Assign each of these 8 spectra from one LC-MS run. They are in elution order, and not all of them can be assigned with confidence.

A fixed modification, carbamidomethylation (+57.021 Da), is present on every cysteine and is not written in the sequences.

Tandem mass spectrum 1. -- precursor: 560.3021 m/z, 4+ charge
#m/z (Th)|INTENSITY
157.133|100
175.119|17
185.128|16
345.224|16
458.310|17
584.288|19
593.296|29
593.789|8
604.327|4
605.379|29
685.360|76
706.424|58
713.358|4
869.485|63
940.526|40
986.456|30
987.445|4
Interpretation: AINELRAETGDKAYTFIAVR (fairly high, 90%)
Theoretical neutral mass: 2237.1804 Da
Peak identities:
- y1+, 175.119
- y3+, 345.224
- y4+, 458.310
- y5+, 605.379
- y6+, 706.424
- y7+, 869.485
- y8+, 940.526
- y16+++, 604.327
- b2+, 185.128
- b13++, 685.360
- a2+, 157.133

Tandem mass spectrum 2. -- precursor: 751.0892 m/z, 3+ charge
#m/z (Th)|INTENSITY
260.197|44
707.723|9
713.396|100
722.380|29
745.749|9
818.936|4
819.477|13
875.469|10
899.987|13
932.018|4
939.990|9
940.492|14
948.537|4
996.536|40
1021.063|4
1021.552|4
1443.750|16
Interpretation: IPNKNIKPFGGHEFGLIEIK (fairly high, 90%)
Theoretical neutral mass: 2250.2525 Da
Peak identities:
- y2+, 260.197
- y8+, 948.537
- y13+, 1443.750
- y13++, 722.380
- y16++, 899.987
- y18++, 1021.063
- y19+++, 713.396
- b15++, 818.936
- b16++, 875.469
- b17++, 932.018
- b18++, 996.536

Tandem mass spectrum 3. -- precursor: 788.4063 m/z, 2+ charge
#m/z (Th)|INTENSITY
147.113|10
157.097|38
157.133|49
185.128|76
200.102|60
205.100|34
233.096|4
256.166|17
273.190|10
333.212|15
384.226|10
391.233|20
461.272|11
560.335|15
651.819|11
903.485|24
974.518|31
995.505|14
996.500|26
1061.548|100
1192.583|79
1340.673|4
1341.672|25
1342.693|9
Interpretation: ALAQMSADDIVQSVK (high, 99%)
Theoretical neutral mass: 1574.7974 Da
Peak identities:
- y1+, 147.113
- y3+, 333.212
- y4+, 461.272
- y5+, 560.335
- y8+, 903.485
- y9+, 974.518
- y10+, 1061.548
- y11+, 1192.583
- b2+, 185.128
- b3+, 256.166
- b4+, 384.226
- y12-H2O++, 651.819
- a2+, 157.133
- int AQ, 200.102

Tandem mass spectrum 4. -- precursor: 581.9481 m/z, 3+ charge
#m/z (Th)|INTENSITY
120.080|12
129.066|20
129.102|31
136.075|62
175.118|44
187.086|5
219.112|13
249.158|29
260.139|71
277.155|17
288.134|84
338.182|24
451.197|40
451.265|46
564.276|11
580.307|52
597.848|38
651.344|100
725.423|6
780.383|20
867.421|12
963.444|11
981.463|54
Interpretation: TWYLAQGGSEAELYR (high, 99%)
Theoretical neutral mass: 1742.8264 Da
Peak identities:
- y1+, 175.118
- y2+, 338.182
- y3+, 451.265
- y4+, 580.307
- y5+, 651.344
- y6+, 780.383
- y7+, 867.421
- y9+, 981.463
- b2+, 288.134
- b3+, 451.197
- b4+, 564.276
- y9-H2O+, 963.444
- a2+, 260.139
- int YL-CO, 249.158
- int YL, 277.155
- Y immonium, 136.075

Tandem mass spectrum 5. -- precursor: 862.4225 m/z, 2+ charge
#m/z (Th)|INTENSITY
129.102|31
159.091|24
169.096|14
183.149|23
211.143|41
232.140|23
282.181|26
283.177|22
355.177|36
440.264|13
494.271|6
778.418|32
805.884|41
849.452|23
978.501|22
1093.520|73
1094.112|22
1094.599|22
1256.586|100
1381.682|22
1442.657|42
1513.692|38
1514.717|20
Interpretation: IPAWYDEAGQVYVGR (high, 99%)
Theoretical neutral mass: 1722.8366 Da
Peak identities:
- y2+, 232.140
- y4+, 494.271
- y7+, 778.418
- y8+, 849.452
- y9+, 978.501
- y10+, 1093.520
- y11+, 1256.586
- y12+, 1442.657
- y13+, 1513.692
- y14++, 805.884
- b2+, 211.143
- b3+, 282.181
- a2+, 183.149
- int PA, 169.096
- int PAW, 355.177
- W immonium, 159.091

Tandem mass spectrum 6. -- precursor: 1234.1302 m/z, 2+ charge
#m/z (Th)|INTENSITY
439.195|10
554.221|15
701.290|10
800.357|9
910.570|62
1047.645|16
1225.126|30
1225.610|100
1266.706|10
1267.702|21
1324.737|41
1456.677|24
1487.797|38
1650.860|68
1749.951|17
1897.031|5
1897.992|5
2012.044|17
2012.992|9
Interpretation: QNNVDFVYYGGYHPELGLILR (fairly high, 90%)
Theoretical neutral mass: 2466.2332 Da
Peak identities:
- y8+, 910.570
- y9+, 1047.645
- y11+, 1267.702
- y12+, 1324.737
- y13+, 1487.797
- y14+, 1650.860
- y15+, 1749.951
- y16+, 1897.031
- y17+, 2012.044
- b4-NH3+, 439.195
- b5-NH3+, 554.221
- b6-NH3+, 701.290
- b7-NH3+, 800.357
- prec-H2O++, 1225.126
- prec-NH3++, 1225.610

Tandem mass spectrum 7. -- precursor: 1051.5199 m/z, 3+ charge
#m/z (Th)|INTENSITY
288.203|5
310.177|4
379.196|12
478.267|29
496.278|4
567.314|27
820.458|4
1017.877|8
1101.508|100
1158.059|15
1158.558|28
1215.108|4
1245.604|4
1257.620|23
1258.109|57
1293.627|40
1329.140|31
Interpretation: (pyro)-QVVSVAASLIPFLEHDDANRALMGSNMQR (low, 60%)
Peak identities:
- y19++, 1101.508
- y20++, 1158.059
- y22++, 1258.109
- y23++, 1293.627
- y24++, 1329.140
- b3+, 310.177
- b5+, 496.278
- b6+, 567.314
- b4-H2O+, 379.196
- b5-H2O+, 478.267
- b9-H2O+, 820.458
- y20++ isotope, 1158.558

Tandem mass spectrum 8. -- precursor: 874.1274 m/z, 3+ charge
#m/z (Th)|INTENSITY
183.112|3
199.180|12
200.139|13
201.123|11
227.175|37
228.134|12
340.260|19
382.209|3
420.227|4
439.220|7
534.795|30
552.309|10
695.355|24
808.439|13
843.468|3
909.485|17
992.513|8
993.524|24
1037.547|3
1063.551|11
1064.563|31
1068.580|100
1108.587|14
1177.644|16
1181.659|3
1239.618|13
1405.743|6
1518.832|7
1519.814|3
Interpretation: ILIIGPSWVGDMVMAQTLFQCLK (fairly high, 90%)
Theoretical neutral mass: 2619.3627 Da
Peak identities:
- y3+, 420.227
- y5+, 695.355
- y6+, 808.439
- y7+, 909.485
- y8+, 1037.547
- y9+, 1108.587
- y10+, 1239.618
- b2+, 227.175
- b3+, 340.260
- a2+, 199.180

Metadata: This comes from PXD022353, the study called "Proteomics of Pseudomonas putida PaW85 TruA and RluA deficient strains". The sample analysed here came from Pseudomonas putida KT2440. Digestion: trypsin. Data were collected on LTQ Orbitrap XL.